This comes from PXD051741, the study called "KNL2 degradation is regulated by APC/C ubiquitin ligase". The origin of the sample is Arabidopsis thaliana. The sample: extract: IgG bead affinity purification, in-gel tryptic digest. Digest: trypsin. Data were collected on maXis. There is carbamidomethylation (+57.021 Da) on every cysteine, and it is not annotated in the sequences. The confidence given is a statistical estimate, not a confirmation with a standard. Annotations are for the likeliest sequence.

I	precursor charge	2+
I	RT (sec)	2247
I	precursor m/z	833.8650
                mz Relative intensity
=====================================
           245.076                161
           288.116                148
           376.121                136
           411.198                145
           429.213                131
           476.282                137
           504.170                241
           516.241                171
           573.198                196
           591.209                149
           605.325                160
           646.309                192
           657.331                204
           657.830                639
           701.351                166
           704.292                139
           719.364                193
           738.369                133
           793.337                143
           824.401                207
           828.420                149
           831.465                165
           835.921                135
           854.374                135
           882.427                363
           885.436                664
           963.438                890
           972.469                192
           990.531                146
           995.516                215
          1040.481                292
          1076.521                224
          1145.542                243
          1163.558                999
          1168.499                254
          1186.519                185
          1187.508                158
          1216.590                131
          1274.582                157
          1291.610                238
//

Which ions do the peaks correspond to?
476.28 -> y4 | 605.33 -> y5 | 719.36 -> y6 | 963.44 -> y8 | 1076.52 -> y9 | 1163.56 -> y10 | 1291.61 -> y11 | 646.31 -> y11^2 | 245.08 -> b2 | 376.12 -> b3 | 591.21 -> b5 | 704.29 -> b6 | 701.35 -> y6-18 | 1145.54 -> y10-18 | 1274.58 -> y11-17 | 573.20 -> b5-18

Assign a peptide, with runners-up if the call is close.
1) DEMQSLEDNETLSR (confidence 99%)

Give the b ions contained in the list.
b2, b3, b5 and b6.

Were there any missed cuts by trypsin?
No missed cleavages.

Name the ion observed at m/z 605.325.
m/z 605.325 corresponds to y5, i.e. the last 5 residues (ETLSR), charge 1+.